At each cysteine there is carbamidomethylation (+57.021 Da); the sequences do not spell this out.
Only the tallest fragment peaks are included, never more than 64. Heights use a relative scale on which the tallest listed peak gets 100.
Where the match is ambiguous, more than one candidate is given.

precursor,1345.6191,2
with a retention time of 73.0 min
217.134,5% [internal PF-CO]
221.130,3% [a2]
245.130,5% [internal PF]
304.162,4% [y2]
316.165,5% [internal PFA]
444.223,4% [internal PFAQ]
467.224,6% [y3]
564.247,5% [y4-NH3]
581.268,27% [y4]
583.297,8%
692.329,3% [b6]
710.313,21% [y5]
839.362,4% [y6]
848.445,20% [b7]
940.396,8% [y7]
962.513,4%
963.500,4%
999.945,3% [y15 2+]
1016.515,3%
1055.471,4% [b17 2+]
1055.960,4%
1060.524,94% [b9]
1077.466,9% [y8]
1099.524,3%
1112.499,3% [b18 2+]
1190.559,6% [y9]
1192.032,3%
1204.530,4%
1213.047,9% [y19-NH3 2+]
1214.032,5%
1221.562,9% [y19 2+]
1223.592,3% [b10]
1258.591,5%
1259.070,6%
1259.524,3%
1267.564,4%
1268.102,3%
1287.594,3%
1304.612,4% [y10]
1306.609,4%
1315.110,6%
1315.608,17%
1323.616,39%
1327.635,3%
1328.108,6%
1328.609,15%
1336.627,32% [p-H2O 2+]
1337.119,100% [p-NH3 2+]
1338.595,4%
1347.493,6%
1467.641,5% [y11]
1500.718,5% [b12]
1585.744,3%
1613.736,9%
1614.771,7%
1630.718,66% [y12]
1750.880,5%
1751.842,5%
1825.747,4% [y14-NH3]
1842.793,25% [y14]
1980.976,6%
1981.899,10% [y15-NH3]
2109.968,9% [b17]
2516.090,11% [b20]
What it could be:
1) FTPFAQRPDYYNLHTEENYER, probability 99%
Mods: none
Calculated mass: 2689.2197 Da
Error: +1.5 ppm
Cleavages seen: 15 of 20
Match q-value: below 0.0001
Observed mass: 2689.224 Da
Residues whose order the peaks leave open: F1-T2, P3-Q6, P8-D9

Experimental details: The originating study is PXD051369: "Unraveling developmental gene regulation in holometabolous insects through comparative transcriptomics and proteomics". Sample source (organism): Bombyx mori. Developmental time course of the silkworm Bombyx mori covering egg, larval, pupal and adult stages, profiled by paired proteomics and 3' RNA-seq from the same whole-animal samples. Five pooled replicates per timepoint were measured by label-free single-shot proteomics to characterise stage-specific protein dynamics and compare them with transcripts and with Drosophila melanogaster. Experimental condition: material: whole animal; time: pupa, day 3 post-pupation; stage: pupa. The digestion used trypsin. Spectra were acquired by HCD fragmentation; the instrument was Orbitrap Exploris 480.